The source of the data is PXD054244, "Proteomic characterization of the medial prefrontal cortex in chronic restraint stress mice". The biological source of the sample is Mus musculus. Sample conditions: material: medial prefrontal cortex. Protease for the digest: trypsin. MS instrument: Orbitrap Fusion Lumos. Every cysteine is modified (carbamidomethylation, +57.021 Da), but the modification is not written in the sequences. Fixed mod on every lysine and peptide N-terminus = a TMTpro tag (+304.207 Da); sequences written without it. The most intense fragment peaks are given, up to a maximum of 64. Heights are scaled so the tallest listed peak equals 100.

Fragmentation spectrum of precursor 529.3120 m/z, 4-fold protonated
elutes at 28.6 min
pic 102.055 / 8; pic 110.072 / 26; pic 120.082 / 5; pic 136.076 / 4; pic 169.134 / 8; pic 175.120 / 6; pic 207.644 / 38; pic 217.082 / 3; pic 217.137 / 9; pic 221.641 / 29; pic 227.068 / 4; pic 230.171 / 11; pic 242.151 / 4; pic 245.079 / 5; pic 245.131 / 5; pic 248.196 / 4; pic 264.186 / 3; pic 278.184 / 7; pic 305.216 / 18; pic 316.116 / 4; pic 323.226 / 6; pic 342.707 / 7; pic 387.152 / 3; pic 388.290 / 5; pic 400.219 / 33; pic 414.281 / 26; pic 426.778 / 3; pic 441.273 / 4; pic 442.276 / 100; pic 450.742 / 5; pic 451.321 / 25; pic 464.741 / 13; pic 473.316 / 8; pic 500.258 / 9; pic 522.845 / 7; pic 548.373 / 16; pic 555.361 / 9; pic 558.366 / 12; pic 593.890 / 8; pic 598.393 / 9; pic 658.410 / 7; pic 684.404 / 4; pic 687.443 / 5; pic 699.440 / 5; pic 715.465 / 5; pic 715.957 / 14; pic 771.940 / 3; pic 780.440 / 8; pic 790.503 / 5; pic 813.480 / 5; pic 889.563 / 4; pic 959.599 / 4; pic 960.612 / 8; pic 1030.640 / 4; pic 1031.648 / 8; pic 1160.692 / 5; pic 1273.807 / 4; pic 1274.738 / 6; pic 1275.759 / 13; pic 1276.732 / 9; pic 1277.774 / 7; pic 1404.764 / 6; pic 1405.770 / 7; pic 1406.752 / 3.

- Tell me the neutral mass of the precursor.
  From (m/z − 1.00728) × 4 we get 2113.219 Da.

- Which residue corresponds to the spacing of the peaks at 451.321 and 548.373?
  They sit 97.052 apart, and that matches proline (P) (residue mass 97.053).

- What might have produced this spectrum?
  HIEDEAAVLQRPK [firm]

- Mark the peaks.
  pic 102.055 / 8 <imm E>; pic 110.072 / 26 <imm H>; pic 120.082 / 5 <n/a>; pic 136.076 / 4 <n/a>; pic 169.134 / 8 <n/a>; pic 175.120 / 6 <n/a>; pic 207.644 / 38 <n/a>; pic 217.082 / 3 <internal ED-28>; pic 217.137 / 9 <n/a>; pic 221.641 / 29 <b1^2>; pic 227.068 / 4 <internal ED-18>; pic 230.171 / 11 <n/a>; pic 242.151 / 4 <internal LQ>; pic 245.079 / 5 <internal ED>; pic 245.131 / 5 <n/a>; pic 248.196 / 4 <n/a>; pic 264.186 / 3 <n/a>; pic 278.184 / 7 <b2^2>; pic 305.216 / 18 <intact tag>; pic 316.116 / 4 <internal DEA>; pic 323.226 / 6 <n/a>; pic 342.707 / 7 <b3^2>; pic 387.152 / 3 <internal DEAA>; pic 388.290 / 5 <n/a>; pic 400.219 / 33 <b4^2>; pic 414.281 / 26 <a1>; pic 426.778 / 3 <n/a>; pic 441.273 / 4 <n/a>; pic 442.276 / 100 <b1>; pic 450.742 / 5 <n/a>; pic 451.321 / 25 <y1>; pic 464.741 / 13 <b5^2>; pic 473.316 / 8 <y5^2>; pic 500.258 / 9 <b6^2>; pic 522.845 / 7 <y6^2>; pic 548.373 / 16 <y2>; pic 555.361 / 9 <b2>; pic 558.366 / 12 <y7^2>; pic 593.890 / 8 <y8^2>; pic 598.393 / 9 <n/a>; pic 658.410 / 7 <y9^2>; pic 684.404 / 4 <b3>; pic 687.443 / 5 <y3-17>; pic 699.440 / 5 <n/a>; pic 715.465 / 5 <n/a>; pic 715.957 / 14 <n/a>; pic 771.940 / 3 <y11-17^2>; pic 780.440 / 8 <y11^2>; pic 790.503 / 5 <n/a>; pic 813.480 / 5 <n/a>; pic 889.563 / 4 <n/a>; pic 959.599 / 4 <n/a>; pic 960.612 / 8 <n/a>; pic 1030.640 / 4 <n/a>; pic 1031.648 / 8 <n/a>; pic 1160.692 / 5 <n/a>; pic 1273.807 / 4 <n/a>; pic 1274.738 / 6 <n/a>; pic 1275.759 / 13 <n/a>; pic 1276.732 / 9 <n/a>; pic 1277.774 / 7 <n/a>; pic 1404.764 / 6 <n/a>; pic 1405.770 / 7 <n/a>; pic 1406.752 / 3 <n/a>.